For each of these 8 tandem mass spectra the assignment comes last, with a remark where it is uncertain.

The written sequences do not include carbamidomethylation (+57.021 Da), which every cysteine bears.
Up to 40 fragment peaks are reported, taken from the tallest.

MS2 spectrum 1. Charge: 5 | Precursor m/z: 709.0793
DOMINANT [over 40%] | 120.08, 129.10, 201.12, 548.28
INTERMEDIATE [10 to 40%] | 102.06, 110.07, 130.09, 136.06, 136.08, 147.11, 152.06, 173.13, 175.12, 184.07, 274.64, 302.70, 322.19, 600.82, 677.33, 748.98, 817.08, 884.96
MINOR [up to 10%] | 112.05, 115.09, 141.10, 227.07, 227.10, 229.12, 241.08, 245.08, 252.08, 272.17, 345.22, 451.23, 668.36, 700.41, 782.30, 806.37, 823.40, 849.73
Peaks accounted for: 102.06: imm. E | 110.07: imm. H | 120.08: imm. F | 175.12: y1 | 201.12: a2 | 227.07: internal ED-H2O | 227.10: internal EP | 229.12: b2 | 245.08: internal ED | 274.64: y4 2+ | 322.19: y2 | 451.23: y3 | 548.28: y4 | 677.33: y5 | 782.30: b13-H2O 2+ | 806.37: y6
Assignment: DLNS(ph)DREDDVADRHHDEADGM(ox)EDEEPEFR at M+2 (prob. 85%)

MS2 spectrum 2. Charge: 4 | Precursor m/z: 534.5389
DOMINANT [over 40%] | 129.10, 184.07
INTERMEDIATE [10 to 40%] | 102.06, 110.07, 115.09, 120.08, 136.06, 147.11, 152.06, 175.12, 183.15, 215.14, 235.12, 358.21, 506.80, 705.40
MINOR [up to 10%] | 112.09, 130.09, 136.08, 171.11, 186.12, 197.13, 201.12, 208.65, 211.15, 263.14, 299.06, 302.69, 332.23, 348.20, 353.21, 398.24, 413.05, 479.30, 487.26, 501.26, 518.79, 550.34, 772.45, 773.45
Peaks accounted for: 102.06: imm. E | 110.07: imm. H | 120.08: b2-H2O 2+ | 129.10: y1-H2O | 130.09: y1-NH3 | 147.11: y1 | 348.20: internal IPH | 353.21: y6 2+ | 358.21: y3 | 506.80: y9 2+ | 705.40: y6
Assignment: KQSIT(ph)ELELPPIPHLPNK at M+1 (prob. 25%); alternatively KQS(ph)ITELELPPIPHLPNK at M+1 (prob. 20%)

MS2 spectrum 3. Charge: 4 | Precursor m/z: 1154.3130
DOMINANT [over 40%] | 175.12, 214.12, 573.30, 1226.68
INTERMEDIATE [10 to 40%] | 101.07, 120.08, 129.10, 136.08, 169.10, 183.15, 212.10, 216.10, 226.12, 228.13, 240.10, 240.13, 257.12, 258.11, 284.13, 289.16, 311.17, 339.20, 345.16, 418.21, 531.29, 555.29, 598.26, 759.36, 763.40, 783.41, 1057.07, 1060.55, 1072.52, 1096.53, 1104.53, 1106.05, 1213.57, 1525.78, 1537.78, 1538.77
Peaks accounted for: 101.07: imm. Q | 136.08: imm. Y | 175.12: y1 | 214.12: b2 | 289.16: y2 | 339.20: internal PIQ | 345.16: b3 | 418.21: y3 | 531.29: y4 | 763.40: y13 2+ | 1060.55: y18 2+ | 1226.68: y10 | 1525.78: y13
Assignment: VNMYLTQHQQQQSQEQIIQS(ph)PIQQQPSDPDKELLLENR at M+2 (prob. 35%); alternatively VNMYLTQHQQQQS(ph)QEQIIQSPIQQQPSDPDKELLLENR at M+2 (prob. 10%); alternatively VNMYLT(ph)QHQQQQSQEQIIQSPIQQQPSDPDKELLLENR at M+2 (prob. 10%)

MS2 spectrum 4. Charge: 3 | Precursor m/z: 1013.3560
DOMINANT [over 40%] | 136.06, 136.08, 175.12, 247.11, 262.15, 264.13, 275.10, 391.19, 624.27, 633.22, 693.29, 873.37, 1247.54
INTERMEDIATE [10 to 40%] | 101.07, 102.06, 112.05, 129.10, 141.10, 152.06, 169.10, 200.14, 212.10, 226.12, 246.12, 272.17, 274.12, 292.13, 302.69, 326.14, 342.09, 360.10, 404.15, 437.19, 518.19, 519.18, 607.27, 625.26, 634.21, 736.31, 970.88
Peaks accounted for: 101.07: a1 | 102.06: imm. E | 136.08: imm. Y | 175.12: y1 | 212.10: internal PGG | 262.15: y2 | 264.13: a2 | 274.12: b2-H2O | 275.10: b2-NH3 | 292.13: b2 | 342.09: internal EDD-H2O | 360.10: internal EDD | 391.19: y3 | 404.15: b3-NH3 | 437.19: y7 2+ | 518.19: b4-H2O | 519.18: b4-NH3 | 607.27: y5 | 624.27: y11 2+ | 633.22: b5-H2O | 736.31: y6 | 873.37: y7 | 1247.54: y11
Assignment: QYEDDYPS(ph)DLDDSS(ph)PGGYHETDESR at M+1 (prob. 45%); alternatively QYEDDYPSDLDDS(ph)S(ph)PGGYHETDESR at M+1 (prob. 20%); alternatively QYEDDYPS(ph)DLDDS(ph)SPGGYHETDESR at M+1 (prob. 10%); alternatively QYEDDY(ph)PSDLDDSS(ph)PGGYHETDESR at M+1 (prob. 10%)

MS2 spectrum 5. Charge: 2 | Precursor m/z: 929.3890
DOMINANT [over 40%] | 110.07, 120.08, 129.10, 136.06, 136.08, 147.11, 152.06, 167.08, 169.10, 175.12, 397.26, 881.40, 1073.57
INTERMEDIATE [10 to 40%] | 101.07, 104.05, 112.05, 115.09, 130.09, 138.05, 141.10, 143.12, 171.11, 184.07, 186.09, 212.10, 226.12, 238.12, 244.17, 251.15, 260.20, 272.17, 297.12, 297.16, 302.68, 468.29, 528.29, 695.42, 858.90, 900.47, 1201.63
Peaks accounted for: 110.07: imm. H | 129.10: y1-H2O | 130.09: y1-NH3 | 136.08: imm. Y | 147.11: y1 | 186.09: internal GAG | 260.20: y2 | 397.26: y3 | 468.29: y4 | 695.42: y7 | 1073.57: y11 | 1201.63: y13
Assignment: S(ph)GTS(ph)YGAGSAYGGIAHLK at M+1 (prob. 25%); alternatively S(ph)GT(ph)SYGAGSAYGGIAHLK at M+1 (prob. 15%); alternatively S(ph)GTSY(ph)GAGSAYGGIAHLK at M+1 (prob. 15%); alternatively SGTS(ph)Y(ph)GAGSAYGGIAHLK at M+1 (prob. 15%)

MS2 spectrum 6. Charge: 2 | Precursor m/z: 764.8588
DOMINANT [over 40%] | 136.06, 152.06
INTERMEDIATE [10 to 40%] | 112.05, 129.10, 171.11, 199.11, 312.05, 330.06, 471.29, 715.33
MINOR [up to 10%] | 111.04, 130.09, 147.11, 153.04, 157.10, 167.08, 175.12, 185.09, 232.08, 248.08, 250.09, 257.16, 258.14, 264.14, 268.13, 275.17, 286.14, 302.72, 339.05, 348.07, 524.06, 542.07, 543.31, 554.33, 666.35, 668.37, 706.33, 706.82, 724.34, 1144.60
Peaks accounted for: 129.10: y1-H2O | 130.09: y1-NH3 | 147.11: y1 | 171.11: a2 | 199.11: b2 | 257.16: y2-H2O | 258.14: a3 | 268.13: b3-H2O | 275.17: y2 | 286.14: b3 | 471.29: y4 | 554.33: y5-H3PO4 | 1144.60: y10-H3PO4
Assignment: TPSPTTYQT(ph)PVQK at M+1 (prob. 85%)

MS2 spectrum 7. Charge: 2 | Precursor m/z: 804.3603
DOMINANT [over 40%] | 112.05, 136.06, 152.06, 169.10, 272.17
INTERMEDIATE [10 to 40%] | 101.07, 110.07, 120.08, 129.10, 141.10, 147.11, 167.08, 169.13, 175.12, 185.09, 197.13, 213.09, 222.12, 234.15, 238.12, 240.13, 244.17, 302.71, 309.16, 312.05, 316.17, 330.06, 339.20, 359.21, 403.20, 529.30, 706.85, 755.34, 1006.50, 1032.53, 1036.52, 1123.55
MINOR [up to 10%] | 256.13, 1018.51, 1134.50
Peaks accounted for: 101.07: imm. Q | 120.08: imm. F | 141.10: a2 | 169.10: b2 | 175.12: y1 | 222.12: b3-H2O | 238.12: internal SPA-H2O | 240.13: b3 | 256.13: internal SPA | 272.17: y2 | 316.17: internal PAF | 403.20: internal PAFS | 1036.52: y11-H3PO4 | 1123.55: y12-H3PO4 | 1134.50: y11
Assignment: APAFSPAGPSQASS(ph)PR (prob. 40%); alternatively APAFSPAGPSQAS(ph)SPR (prob. 25%); alternatively APAFSPAGPS(ph)QASSPR (prob. 20%)

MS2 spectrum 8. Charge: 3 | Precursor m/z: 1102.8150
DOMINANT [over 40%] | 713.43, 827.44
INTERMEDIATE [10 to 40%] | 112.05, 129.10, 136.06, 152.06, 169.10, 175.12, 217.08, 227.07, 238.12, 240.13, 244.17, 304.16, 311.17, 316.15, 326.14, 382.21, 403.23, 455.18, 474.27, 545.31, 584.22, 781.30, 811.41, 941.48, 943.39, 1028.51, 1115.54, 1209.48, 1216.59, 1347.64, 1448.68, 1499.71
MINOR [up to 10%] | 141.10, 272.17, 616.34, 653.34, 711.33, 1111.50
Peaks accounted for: 141.10: internal AP-CO | 169.10: internal AP | 175.12: y1 | 238.12: b3-H3PO4 | 240.13: internal APA | 304.16: y2 | 311.17: internal APAA | 382.21: internal PAAAA | 403.23: y3 | 474.27: y4 | 545.31: y5 | 616.34: y6 | 827.44: y8 | 941.48: y9 | 1028.51: y10 | 1115.54: y11 | 1216.59: y12 | 1347.64: y13 | 1448.68: y14
Assignment: S(ph)APPTRTS(ph)T(ph)PAPAAAAGLTMTSSNPNAAAVER (prob. 25%); alternatively S(ph)APPTRT(ph)ST(ph)PAPAAAAGLTMTSSNPNAAAVER (prob. 15%); alternatively S(ph)APPT(ph)RTST(ph)PAPAAAAGLTMTSSNPNAAAVER (prob. 15%); alternatively SAPPTRT(ph)S(ph)T(ph)PAPAAAAGLTMTSSNPNAAAVER (prob. 5%)

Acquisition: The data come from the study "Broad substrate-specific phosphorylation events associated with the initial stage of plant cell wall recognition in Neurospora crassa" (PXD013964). Organism(s): Neurospora crassa. Peptides were produced with trypsin as the protease. The peptides were measured on Q Exactive.